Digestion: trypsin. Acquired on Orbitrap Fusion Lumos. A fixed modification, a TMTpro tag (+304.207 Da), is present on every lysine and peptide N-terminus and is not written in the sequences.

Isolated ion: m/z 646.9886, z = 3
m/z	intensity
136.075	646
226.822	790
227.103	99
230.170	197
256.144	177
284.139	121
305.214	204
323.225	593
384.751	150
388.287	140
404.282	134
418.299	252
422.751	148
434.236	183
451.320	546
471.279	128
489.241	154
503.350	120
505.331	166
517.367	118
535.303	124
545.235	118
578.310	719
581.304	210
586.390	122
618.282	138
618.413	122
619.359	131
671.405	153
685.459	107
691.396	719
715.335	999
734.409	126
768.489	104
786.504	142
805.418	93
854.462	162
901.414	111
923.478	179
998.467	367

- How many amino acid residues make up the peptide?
  A total of 14 residues.

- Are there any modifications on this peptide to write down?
  No, none to report.

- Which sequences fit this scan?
  TGDLYSPWPEEANR
P(correct): 99%

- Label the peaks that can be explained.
  imm(Y): 136.075
internal PE: 227.103
internal PW-CO: 256.144
internal PW: 284.139
cleaved tag: 305.214
y4: 489.241
b3: 578.310
y5: 618.282
b4: 691.396
y6: 715.335
b5: 854.462
y7: 901.414
b6-H2O: 923.478
y8: 998.467

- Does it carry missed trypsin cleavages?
  None.

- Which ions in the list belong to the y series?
  y4, y5, y6, y7 and y8.

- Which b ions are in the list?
  b3, b4 and b5.

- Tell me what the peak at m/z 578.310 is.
  The ion b3 gives the peak at m/z 578.310; it corresponds to the first 3 residues (TGD), charge 1+.